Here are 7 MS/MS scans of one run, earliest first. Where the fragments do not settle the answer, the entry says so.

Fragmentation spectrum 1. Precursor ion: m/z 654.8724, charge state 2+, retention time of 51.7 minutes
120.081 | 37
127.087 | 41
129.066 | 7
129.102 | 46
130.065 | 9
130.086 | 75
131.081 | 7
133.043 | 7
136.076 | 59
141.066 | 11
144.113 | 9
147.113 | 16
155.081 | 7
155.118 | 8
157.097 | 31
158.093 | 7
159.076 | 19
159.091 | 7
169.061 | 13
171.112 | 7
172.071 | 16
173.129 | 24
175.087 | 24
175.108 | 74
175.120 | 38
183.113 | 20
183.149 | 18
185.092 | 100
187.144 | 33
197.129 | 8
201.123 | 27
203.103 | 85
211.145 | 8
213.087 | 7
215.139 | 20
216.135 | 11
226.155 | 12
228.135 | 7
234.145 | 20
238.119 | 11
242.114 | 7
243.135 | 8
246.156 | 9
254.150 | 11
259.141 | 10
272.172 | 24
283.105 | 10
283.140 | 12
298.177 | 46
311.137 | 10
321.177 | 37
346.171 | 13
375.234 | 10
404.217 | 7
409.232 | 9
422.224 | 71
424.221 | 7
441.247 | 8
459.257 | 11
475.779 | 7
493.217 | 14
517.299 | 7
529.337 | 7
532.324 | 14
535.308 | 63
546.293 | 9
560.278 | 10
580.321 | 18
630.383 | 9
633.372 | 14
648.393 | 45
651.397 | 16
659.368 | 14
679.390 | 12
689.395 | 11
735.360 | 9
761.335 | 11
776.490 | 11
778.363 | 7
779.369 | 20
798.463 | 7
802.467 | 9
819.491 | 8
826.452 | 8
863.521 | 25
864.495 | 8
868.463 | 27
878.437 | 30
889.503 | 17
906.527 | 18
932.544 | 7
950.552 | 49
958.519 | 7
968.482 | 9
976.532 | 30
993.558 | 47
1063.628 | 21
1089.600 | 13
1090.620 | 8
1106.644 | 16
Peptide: TTLSSK(carb)ILTSSK
Certainty: strong
Other contenders: none close
Modified residues: carbamylation on K6 | Bond coverage: 10 of 11 | From protein: CCT-beta (PTSG_09309, F2UM94) | Location: 164-175 | Measured neutral mass: 1307.730 Da
Annotated peaks: y1 147.113, y2 234.145, y3 321.177, y4 422.224, y5 535.308, y6 648.393, y7 819.491, y8 906.527, y9 993.558, y10 1106.644, b2 203.103, y1-H2O 129.102, y1-NH3 130.086, y2-H2O 216.135, y4-H2O 404.217, y5-H2O 517.299, y6-H2O 630.383, y7-NH3 802.467, y8-NH3 889.503, y9-NH3 976.532, b2-H2O 185.092, b3-H2O 298.177, a2 175.108, internal LS-CO 173.129, internal LS-H2O 183.113, internal TL-CO 187.144, internal TL-H2O 197.129, internal LS 201.123, internal TL 215.139, internal SK(carb) 259.141, internal SSK(carb) 346.171, internal LSSK(carb) 459.257

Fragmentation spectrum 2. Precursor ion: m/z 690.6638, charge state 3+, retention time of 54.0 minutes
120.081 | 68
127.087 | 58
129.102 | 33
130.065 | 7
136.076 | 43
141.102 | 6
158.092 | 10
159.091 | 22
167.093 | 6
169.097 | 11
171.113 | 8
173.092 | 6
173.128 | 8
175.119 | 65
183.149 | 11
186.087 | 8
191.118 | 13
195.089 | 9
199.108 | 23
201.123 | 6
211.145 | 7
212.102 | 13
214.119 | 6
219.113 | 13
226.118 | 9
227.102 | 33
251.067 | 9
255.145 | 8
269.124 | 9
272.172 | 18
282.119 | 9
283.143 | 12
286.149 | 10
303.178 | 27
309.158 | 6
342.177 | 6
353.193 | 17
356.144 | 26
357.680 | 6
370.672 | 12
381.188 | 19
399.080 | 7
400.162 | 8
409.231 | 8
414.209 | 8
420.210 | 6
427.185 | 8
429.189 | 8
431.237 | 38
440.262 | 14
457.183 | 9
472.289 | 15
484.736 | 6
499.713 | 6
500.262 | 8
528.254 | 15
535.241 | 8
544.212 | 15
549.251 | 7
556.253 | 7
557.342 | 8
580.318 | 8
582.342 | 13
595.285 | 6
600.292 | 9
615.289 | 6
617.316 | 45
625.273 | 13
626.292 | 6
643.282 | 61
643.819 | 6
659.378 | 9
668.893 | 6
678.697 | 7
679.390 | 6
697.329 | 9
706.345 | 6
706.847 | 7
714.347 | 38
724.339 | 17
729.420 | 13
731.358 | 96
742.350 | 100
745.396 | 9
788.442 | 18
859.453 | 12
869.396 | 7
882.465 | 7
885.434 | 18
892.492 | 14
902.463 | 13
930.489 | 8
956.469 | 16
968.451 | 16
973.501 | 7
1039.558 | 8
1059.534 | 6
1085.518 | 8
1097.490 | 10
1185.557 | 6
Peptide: VSGHFDVPEEAK(carb)NWQQR
Certainty: strong
Other contenders: none close
Modified residues: carbamylation on K12 | Bond coverage: 13 of 16 | From protein: Nuclear pore protein (PTSG_11587, F2TWJ9) | Location: 705-721 | Measured neutral mass: 2068.970 Da
Annotated peaks: y1 175.119, y2 303.178, y3 431.237, y4 617.316, y4^2+ 309.158, y5 731.358, y6 902.463, y7 973.501, y11^2+ 714.347, b4 381.188, b5 528.254, b6 643.282, b7 742.350, b8^2+ 420.210, b9 968.451, b9^2+ 484.736, b10 1097.490, b10^2+ 549.251, y1-NH3 158.092, y2-NH3 286.149, y3-NH3 414.209, y4-NH3 600.292, y6-NH3 885.434, y7-NH3 956.469, y8-NH3 1085.518, b2-H2O 169.097, b3-H2O 226.118, b6-H2O 625.273, b7-H2O 724.339, a4 353.193, a5 500.262, a6 615.289, internal GH-CO 167.093, internal GH 195.089, internal PE-CO 199.108, internal PE 227.102, internal SGH 282.119, internal PEE 356.144, internal HFD 400.162, internal PEEA 427.185, internal NWQ 429.189, internal GHFD 457.183, Imm-F 120.081, Imm-W 159.091

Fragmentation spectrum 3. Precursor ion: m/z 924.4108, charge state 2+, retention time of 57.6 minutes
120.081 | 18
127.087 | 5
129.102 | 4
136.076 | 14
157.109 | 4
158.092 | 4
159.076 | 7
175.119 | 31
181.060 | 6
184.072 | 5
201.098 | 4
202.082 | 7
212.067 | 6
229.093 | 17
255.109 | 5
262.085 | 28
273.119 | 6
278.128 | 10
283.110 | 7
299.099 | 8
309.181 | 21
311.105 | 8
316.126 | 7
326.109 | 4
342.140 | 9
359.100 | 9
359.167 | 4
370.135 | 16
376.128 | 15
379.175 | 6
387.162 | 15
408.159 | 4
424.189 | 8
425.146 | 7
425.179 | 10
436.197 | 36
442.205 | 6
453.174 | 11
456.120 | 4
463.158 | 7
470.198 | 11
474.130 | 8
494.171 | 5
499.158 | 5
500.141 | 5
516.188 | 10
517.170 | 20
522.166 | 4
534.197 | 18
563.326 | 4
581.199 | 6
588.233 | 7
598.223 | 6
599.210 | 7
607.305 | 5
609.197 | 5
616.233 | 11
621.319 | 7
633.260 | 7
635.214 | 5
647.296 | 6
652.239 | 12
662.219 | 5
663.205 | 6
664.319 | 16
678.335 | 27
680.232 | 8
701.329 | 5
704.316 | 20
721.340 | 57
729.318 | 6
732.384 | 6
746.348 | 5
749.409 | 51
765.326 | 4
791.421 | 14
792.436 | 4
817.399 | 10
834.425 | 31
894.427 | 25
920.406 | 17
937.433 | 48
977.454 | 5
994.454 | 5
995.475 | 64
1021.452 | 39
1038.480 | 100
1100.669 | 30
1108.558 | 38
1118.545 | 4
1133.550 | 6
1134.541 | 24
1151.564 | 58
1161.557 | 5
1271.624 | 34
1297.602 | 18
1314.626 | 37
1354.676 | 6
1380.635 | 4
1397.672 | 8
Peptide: ASNNM[+15.9949]YLTCLGGK[+43.0058]GTCR
Certainty: weak
Other contenders: none close
Measured neutral mass: 1846.807 Da
Annotated peaks: y1 175.119, y2 278.128, y3 379.175, y4 436.197, y6 664.319, y7 721.340, y8 834.425, y9 937.433, y10 1038.480, y11 1151.564, y12 1314.626, b2 159.076, b3 273.119, b4 387.162, b5 534.197, y1-H2O 157.109, y1-NH3 158.092, y6-NH3 647.296, y7-NH3 704.316, y8-NH3 817.399, y9-NH3 920.406, y10-NH3 1021.452, y11-H2O 1133.550, y11-NH3 1134.541, y12-NH3 1297.602, y13-CH4SO 1397.672, b3-H2O 255.109, b4-NH3 370.135, b5-CH4SO 470.198, b5-H2O 516.188, b5-NH3 517.170, b6-CH4SO 633.260, b6-NH3 680.232, b7-CH4SO 746.348, a4 359.167, internal SN-H2O 184.072, internal NN-CO 201.098, internal SN 202.082, internal NN 229.093, internal NM[+15.9949] 262.085, internal M[+15.9949]Y-CO 283.110, internal M[+15.9949]Y 311.105, internal SNN 316.126, internal NNM[+15.9949] 376.128, internal M[+15.9949]YL 424.189, internal NM[+15.9949]Y 425.146, internal SNNM[+15.9949] 463.158, Imm-Y 136.076

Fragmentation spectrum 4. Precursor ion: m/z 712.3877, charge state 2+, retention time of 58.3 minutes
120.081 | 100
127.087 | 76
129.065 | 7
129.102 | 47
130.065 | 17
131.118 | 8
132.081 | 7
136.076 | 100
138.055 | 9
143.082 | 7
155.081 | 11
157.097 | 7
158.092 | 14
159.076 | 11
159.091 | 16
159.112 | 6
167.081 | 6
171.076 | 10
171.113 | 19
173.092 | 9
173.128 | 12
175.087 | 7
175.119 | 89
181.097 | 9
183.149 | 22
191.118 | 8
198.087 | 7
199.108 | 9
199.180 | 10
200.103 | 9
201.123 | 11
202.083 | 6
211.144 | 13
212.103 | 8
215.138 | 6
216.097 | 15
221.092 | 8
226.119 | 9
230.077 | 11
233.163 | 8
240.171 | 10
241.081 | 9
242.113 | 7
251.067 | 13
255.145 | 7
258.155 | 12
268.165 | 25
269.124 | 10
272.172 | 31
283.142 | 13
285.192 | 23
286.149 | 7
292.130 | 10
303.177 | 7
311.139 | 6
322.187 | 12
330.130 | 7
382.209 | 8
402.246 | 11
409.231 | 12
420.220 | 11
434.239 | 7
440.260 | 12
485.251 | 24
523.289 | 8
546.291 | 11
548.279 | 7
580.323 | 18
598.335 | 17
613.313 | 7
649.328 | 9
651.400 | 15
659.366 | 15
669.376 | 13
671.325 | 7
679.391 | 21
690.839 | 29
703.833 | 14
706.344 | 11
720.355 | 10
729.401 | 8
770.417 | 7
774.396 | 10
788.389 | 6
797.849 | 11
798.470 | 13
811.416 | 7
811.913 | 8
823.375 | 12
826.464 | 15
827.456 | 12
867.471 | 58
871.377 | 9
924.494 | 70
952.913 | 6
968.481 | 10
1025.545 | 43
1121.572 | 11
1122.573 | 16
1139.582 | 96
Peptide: LK(carb)NTGPTAIYFR
Certainty: strong
Other contenders: none close
Modified residues: carbamylation on K2 | Bond coverage: 10 of 11 | From protein: MYCBP-associated protein (PTSG_00398, F2TWD2) | Location: 416-427 | Measured neutral mass: 1422.761 Da
Annotated peaks: y1 175.119, y2 322.187, y3 485.251, y4 598.335, y5 669.376, y6 770.417, y7 867.471, y7^2+ 434.239, y8 924.494, y9 1025.545, y10 1139.582, b2 285.192, y1-NH3 158.092, y4-H2O 580.323, y10-H2O 1121.572, b2-NH3 268.165, b3-NH3 382.209, internal GP-CO 127.087, internal GP 155.081, internal TG 159.076, internal PT-CO 171.113, internal TA 173.092, internal PT-H2O 181.097, internal NT-H2O 198.087, internal PT 199.108, internal NT 216.097, internal K(carb)N-CO 258.155, internal YF-CO 283.142, internal K(carb)N 286.149, internal YF 311.139, internal PTAIY 546.291, Imm-F 120.081, Imm-Y 136.076

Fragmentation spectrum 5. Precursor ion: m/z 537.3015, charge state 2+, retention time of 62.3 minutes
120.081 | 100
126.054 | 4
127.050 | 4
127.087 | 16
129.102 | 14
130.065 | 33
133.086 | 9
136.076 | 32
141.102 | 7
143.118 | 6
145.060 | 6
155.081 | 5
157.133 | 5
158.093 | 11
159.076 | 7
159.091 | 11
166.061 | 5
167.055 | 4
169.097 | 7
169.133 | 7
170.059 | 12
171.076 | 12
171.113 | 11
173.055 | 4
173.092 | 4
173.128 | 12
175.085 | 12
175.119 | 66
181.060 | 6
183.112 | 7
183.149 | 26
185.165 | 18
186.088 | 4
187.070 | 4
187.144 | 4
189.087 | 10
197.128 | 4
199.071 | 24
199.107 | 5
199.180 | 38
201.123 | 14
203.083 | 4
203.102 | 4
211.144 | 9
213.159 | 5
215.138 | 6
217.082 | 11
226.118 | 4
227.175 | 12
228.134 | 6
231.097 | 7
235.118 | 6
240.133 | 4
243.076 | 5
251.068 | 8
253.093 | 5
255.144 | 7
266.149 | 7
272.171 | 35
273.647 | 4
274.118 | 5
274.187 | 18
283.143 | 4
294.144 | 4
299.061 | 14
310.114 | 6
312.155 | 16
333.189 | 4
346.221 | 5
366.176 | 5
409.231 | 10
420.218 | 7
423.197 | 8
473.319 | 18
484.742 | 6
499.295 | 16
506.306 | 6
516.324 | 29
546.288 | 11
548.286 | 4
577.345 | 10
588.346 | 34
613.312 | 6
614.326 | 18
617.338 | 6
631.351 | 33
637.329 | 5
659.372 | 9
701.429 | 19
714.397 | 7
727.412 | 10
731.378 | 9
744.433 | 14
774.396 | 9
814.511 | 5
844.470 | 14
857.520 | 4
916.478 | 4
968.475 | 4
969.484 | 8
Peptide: ESLLDGLK(carb)R
Certainty: strong
Other contenders: none close
Modified residues: carbamylation on K8 | Bond coverage: 6 of 8 | From protein: Adenosylhomocysteinase (PTSG_01184, F2U121) | Location: 198-206 | Measured neutral mass: 1072.588 Da
Annotated peaks: y1 175.119, y2 346.221, y4 516.324, y5 631.351, y6 744.433, y7 857.520, b2 217.082, y1-NH3 158.093, y4-NH3 499.295, y5-NH3 614.326, y6-NH3 727.412, b2-H2O 199.071, b3-H2O 312.155, a2 189.087

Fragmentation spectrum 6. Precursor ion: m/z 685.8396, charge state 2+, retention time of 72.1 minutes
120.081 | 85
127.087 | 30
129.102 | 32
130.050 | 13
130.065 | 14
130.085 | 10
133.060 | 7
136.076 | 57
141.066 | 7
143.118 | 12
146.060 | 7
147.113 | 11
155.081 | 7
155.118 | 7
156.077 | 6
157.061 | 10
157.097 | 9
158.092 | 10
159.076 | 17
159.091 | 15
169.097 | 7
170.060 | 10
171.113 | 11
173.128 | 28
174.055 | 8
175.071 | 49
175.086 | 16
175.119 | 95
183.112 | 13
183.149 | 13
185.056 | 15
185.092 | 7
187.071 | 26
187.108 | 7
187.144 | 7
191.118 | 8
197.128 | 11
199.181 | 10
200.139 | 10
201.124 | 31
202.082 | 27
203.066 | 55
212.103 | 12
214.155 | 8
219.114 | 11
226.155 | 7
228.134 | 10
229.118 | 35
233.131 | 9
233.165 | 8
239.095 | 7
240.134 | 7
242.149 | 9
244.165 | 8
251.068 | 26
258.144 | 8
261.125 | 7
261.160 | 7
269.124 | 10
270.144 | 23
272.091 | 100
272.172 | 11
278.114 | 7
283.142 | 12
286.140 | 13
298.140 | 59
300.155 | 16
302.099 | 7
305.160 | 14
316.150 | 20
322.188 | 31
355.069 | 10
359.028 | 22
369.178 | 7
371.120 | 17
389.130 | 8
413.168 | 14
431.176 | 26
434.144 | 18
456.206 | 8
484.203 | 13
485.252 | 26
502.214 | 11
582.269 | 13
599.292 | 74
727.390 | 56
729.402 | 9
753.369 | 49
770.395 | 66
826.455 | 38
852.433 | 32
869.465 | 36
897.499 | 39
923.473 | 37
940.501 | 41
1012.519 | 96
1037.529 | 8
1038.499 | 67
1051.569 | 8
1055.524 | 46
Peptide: DSIDAVK(carb)NYFR
Certainty: strong
Other contenders: none close
Modified residues: carbamylation on K7 | Bond coverage: 9 of 10 | From protein: Eukaryotic translation initiation factor 5B (PTSG_02481, F2U2B6) | Location: 1062-1072 | Measured neutral mass: 1369.665 Da
Annotated peaks: y1 175.119, y2 322.188, y3 485.252, y4 599.292, y5 770.395, y6 869.465, y7 940.501, y8 1055.524, b2 203.066, b3 316.150, b4 431.176, b5 502.214, y1-NH3 158.092, y2-NH3 305.160, y4-NH3 582.269, y5-NH3 753.369, y6-NH3 852.433, y7-NH3 923.473, y8-NH3 1038.499, b2-H2O 185.056, b3-H2O 298.140, b4-H2O 413.168, b5-H2O 484.203, a2 175.071, internal AV-CO 143.118, internal DA-CO 159.076, internal AV 171.113, internal SI-CO 173.128, internal SI-H2O 183.112, internal DA 187.071, internal SI 201.124, internal ID 229.118, internal NY 278.114, internal DAV 286.140, internal IDA 300.155, Imm-F 120.081, Imm-Y 136.076

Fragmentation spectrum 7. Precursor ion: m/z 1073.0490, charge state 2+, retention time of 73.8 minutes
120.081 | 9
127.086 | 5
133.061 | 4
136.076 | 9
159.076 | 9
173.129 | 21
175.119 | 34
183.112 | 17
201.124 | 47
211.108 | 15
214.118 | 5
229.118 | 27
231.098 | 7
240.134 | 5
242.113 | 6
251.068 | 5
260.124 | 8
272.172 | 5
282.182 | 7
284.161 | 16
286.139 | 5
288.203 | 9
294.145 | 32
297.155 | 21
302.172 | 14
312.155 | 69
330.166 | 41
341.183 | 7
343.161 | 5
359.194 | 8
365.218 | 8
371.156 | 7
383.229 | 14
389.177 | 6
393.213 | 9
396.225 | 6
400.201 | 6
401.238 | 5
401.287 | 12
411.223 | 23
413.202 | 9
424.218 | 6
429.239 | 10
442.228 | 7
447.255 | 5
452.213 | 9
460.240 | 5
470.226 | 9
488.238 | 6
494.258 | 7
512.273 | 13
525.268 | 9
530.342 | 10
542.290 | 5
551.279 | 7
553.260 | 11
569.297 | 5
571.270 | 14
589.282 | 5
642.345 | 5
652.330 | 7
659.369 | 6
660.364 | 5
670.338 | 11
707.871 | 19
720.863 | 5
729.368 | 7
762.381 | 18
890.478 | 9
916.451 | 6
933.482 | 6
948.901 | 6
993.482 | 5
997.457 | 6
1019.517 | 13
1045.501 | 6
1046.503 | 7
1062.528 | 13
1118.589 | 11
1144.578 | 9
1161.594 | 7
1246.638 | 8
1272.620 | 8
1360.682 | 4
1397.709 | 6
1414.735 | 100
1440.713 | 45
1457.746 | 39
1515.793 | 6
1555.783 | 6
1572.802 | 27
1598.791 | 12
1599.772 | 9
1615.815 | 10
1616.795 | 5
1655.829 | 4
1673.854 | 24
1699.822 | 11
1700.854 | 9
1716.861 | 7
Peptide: EVTVTGTPAQVEK[+43.0058]CEELIR
Certainty: weak
Other contenders: none close
Measured neutral mass: 2144.083 Da
Annotated peaks: y1 175.119, y2 288.203, y3 401.287, y5 659.369, y6 762.381, y7 933.482, y8 1062.528, y9 1161.594, y11 1360.682, y12 1457.746, y12^2+ 729.368, y14 1615.815, y15 1716.861, b2 229.118, b3 330.166, b4 429.239, y5-NH3 642.345, y7-NH3 916.451, y8-NH3 1045.501, y10-NH3 1272.620, y12-NH3 1440.713, y12-NH3^2+ 720.863, y14-NH3 1598.791, y15-NH3 1699.822, b2-H2O 211.108, b3-H2O 312.155, b4-H2O 411.223, b5-H2O 512.273, b6-H2O 569.297, b7-H2O 670.338, a2 201.124, a3 302.172, a4 401.238, internal TG 159.076, internal TGT-H2O 242.113, internal TGT 260.124, internal PAQ 297.155, internal TVTG 359.194, internal PAQV 396.225, internal PAQVE 525.268, y8-NH3 M+1 1046.503

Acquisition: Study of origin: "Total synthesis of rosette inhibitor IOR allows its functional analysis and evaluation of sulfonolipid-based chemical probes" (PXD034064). Enzymatic digestion was performed using trypsin.